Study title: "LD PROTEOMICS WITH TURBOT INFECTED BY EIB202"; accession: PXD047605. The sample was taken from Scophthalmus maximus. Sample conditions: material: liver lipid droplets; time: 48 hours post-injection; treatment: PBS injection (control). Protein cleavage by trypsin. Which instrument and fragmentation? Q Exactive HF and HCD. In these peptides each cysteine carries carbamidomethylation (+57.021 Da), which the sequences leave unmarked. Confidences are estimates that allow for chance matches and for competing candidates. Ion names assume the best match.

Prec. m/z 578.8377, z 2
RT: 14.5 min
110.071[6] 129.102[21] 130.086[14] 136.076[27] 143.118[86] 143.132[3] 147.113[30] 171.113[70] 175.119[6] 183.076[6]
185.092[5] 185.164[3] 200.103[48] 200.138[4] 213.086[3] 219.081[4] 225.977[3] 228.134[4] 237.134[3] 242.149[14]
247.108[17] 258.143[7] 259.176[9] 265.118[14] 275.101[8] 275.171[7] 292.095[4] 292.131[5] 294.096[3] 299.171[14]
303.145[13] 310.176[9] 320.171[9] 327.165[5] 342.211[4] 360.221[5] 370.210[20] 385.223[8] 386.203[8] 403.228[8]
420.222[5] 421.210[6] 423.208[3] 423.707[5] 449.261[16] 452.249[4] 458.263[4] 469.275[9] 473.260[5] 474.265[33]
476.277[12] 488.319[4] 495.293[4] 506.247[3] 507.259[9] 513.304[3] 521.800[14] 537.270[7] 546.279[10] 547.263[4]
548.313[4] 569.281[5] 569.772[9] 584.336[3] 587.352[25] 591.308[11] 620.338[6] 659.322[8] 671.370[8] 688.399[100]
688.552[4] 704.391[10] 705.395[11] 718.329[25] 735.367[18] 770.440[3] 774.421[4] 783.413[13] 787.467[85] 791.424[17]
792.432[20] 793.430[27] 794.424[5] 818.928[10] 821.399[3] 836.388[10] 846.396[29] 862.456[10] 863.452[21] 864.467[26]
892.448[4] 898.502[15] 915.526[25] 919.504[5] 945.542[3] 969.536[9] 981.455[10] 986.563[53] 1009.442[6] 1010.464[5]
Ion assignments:
147.11 → y1
275.17 → y2
403.23 → y3
474.27 → y4
587.35 → y5
688.40 → y6
787.47 → y7
915.53 → y8
458.26 → y8²⁺
986.56 → y9
171.11 → b2
242.15 → b3
370.21 → b4
469.28 → b5
129.10 → y1-H2O
130.09 → y1-NH3
258.14 → y2-NH3
386.20 → y3-NH3
671.37 → y6-NH3
770.44 → y7-NH3
898.50 → y8-NH3
449.26 → y8-H2O²⁺
969.54 → y9-NH3
452.25 → b5-NH3
143.12 → a2
342.21 → a4
200.10 → int(AQ)
200.14 → int(QV-CO)
228.13 → int(QV)
299.17 → int(VAQ)
Peptide: AVAQVTLAQQK, 0.99
Molecular formula: C50H89N15O16; Precursor error: -0.3 ppm